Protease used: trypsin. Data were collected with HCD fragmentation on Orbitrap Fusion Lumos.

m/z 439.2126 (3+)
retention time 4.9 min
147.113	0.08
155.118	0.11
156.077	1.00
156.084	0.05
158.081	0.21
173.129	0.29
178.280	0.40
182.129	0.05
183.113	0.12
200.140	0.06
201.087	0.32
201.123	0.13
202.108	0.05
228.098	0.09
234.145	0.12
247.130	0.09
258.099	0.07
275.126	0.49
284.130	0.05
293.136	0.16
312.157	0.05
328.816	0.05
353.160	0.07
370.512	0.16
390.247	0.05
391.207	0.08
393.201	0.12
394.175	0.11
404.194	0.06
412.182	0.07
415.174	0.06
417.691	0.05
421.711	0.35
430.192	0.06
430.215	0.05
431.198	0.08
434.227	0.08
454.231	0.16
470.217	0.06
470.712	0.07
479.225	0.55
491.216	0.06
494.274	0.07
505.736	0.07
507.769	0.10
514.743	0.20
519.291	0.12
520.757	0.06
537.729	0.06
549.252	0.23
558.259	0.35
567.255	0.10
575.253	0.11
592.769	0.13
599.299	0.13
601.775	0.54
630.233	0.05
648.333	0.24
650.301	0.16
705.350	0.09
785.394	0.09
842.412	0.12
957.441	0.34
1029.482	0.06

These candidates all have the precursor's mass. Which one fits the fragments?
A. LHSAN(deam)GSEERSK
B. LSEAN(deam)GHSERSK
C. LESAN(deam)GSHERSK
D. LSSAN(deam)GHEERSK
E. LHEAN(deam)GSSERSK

D
Matched fragment ions of the b and y series: 6 for A, 7 for B, 5 for C, 15 for D and 5 for E.

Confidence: high
Fragment ions:
147.113: y1+
173.129: a2+
183.113: b2-H2O+
201.123: b2+
234.145: y2+
390.247: y3+
393.201: y6++
421.711: y7++
470.217: y8-H2O++
470.712: y8-NH3++
479.225: y8++
505.736: y9-H2O++
514.743: y9++
519.291: y4+
549.252: y10-H2O++
558.259: y10++
592.769: y11-H2O++
601.775: y11++
648.333: y5+
785.394: y6+
842.412: y7+
957.441: y8+